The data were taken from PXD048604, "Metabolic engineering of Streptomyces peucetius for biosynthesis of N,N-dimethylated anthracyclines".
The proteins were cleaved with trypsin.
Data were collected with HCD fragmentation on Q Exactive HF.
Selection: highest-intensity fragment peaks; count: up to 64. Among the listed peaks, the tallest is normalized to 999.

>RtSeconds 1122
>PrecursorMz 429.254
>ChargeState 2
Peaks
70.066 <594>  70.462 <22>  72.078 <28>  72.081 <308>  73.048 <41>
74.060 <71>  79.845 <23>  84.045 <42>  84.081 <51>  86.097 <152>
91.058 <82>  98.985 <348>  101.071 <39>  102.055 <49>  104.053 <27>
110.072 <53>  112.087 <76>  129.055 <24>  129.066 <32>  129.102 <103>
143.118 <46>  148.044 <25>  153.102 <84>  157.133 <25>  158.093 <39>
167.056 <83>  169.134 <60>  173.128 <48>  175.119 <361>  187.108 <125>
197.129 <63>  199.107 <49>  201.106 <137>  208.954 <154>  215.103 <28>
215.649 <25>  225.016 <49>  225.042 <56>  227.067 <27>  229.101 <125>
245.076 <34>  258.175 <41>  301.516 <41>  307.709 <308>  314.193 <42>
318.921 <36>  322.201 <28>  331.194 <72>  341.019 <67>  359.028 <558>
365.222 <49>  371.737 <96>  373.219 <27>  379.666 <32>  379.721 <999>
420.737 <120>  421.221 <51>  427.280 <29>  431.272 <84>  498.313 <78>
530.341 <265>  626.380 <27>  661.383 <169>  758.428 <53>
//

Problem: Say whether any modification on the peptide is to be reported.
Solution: No modifications to list.

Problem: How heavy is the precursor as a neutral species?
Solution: (m/z − 1.00728) × 2 = 856.493 Da.

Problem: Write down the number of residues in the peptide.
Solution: The peptide has 7 residues.

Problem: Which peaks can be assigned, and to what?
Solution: 175.119 y1 +R | 431.272 y3 +QK | 530.341 y4 +V | 661.383 y5 +M | 331.194 y5²⁺ | 758.428 y6 +P | 379.721 y6²⁺ | 197.129 b2 +VP | 158.093 y1-NH3 | 169.134 a2 | 420.737 precursor-NH3²⁺ | 201.106 internal PM-CO | 229.101 internal PM | 70.066 immonium P | 72.081 immonium V | 84.045 immonium Q-NH3 | 84.081 immonium K-NH3 | 101.071 immonium Q | 104.053 immonium M | 112.087 immonium R-NH3

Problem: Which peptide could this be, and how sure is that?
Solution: VPMVQKR [very likely, 95%]